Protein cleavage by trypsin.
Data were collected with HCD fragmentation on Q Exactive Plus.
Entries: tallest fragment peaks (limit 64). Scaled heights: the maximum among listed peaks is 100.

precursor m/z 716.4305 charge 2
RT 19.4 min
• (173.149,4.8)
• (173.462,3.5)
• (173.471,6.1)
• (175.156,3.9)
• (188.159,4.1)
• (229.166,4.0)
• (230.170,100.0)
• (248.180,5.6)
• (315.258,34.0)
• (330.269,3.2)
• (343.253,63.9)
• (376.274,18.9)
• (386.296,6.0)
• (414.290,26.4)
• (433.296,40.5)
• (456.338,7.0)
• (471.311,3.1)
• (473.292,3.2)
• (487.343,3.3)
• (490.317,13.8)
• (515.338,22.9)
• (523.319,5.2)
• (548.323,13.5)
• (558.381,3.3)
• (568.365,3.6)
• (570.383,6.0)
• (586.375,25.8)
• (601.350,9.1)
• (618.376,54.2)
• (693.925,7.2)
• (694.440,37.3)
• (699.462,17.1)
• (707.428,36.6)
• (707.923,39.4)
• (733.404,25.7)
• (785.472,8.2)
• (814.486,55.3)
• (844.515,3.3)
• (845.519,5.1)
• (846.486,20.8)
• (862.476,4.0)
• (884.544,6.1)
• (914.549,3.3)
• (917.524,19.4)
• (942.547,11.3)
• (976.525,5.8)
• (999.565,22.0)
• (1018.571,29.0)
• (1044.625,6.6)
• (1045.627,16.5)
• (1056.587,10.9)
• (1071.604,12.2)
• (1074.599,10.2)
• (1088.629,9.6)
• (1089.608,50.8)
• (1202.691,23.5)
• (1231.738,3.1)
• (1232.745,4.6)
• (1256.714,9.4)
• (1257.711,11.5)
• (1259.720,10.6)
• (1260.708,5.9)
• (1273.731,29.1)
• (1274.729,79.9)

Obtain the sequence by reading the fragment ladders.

Precursor neutral mass is 1430.846 Da (m/z 716.4305, charge state 2+).

y series, read from the C-terminus, beginning at water plus a proton (19.018):
y1 376.274: +357.256 = K(+229.16)
y2 490.317: +114.043 = N
y3 618.376: +128.059 = Q
y4 733.404: +115.028 = D
y5 846.486: +113.082 = L/I
y6 917.524: +71.038 = A
y7 1018.571: +101.047 = T
y8 1089.608: +71.037 = A
From the end of the y ladder to the whole peptide (MH+): 342.25 = L/I with the terminal +229.16

b ladder, starting at 1.007 for a proton, read from the N-terminus:
b1 343.253: +342.246 = L/I with the terminal +229.16
b2 414.290: +71.037 = A
b3 515.338: +101.048 = T
b4 586.375: +71.037 = A
b5 699.462: +113.087 = L/I
b6 814.486: +115.024 = D
b7 942.547: +128.061 = Q
b8 1056.587: +114.040 = N
Delta (MH+ - H2O - last b): 357.26 = K(+229.16)

The peptide matched here is (tmt)-LATALDQNK(tmt); its mass is calculated as 1430.850 Da. The steps do not tell L from I, so the letters chosen there are not shown by the ladders.

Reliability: 99%
Fragment annotation: 230.17 = intact tag, 343.25 = b1+, 814.49 = b6+, 618.38 = y3+, 1089.61 = y8+, 707.92 = precursor-NH3++, 707.43 = precursor-H2O++, 315.26 = a1+, 1018.57 = y7+, 414.29 = b2+, 586.38 = b4+, 733.40 = y4+, 515.34 = b3+, 846.49 = y5+, 917.52 = y6+, 376.27 = y1+, 699.46 = b5+, 490.32 = y2+, 1071.60 = y8-H2O+, 942.55 = b7+, 1056.59 = b8+, 601.35 = y3-NH3+, 386.30 = a2+, 568.37 = b4-H2O+, 558.38 = a4+, 487.34 = a3+, 914.55 = a7+, 473.29 = y2-NH3+
Another precursor seems to contribute: (tmt)-LLNTNVDGK(tmt) (2+), giving 433.30 = y2+, 456.34 = b2+, 548.32 = y3+, 570.38 = b3+, 785.47 = b5+, 862.48 = y6+, 884.54 = b6+, 976.53 = y7+, 999.57 = b7+